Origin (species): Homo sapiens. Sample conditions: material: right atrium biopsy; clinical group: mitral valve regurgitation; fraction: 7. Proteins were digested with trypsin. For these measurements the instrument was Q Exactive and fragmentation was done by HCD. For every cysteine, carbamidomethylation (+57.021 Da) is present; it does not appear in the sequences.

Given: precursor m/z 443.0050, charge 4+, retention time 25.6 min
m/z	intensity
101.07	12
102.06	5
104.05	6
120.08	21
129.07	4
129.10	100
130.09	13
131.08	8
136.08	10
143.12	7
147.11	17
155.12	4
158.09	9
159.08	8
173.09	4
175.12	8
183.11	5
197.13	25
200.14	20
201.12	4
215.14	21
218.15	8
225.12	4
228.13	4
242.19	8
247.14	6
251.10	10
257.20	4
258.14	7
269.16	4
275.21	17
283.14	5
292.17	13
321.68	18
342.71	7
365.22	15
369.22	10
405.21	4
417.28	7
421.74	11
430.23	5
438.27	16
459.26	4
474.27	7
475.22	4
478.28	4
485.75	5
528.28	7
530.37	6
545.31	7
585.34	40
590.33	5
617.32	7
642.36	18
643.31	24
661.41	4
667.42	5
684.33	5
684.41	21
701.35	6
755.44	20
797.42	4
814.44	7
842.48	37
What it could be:
#1 IKTTQQNISAVFYKK | 0.99
Calculated mass: 1767.9883 Da
Share of listed intensity explained: 53%
Cleavages seen: 9 of 14
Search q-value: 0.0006
Species: Homo sapiens
Order taken from the database: I1-K2, T3-N7
Peak assignments: 101.07 = immonium Q | 120.08 = immonium F | 129.10 = y(1)-H2O | 130.09 = y(1)-NH3 | 136.08 = immonium Y | 147.11 = y(1) | 242.19 = b(2) | 257.20 = y(2)-H2O | 258.14 = SAV internal | 275.21 = y(2) | 342.71 = y(5)++ | 405.21 = SAVF internal | 421.74 = y(7)++ | 438.27 = y(3) | 459.26 = KTTQ internal | 478.28 = y(8)++ | 585.34 = y(4) | 590.33 = y(10)-H2O++ | 684.41 = y(5) | 755.44 = y(6) | 797.42 = b(7)-NH3 | 814.44 = b(7) | 842.48 = y(7)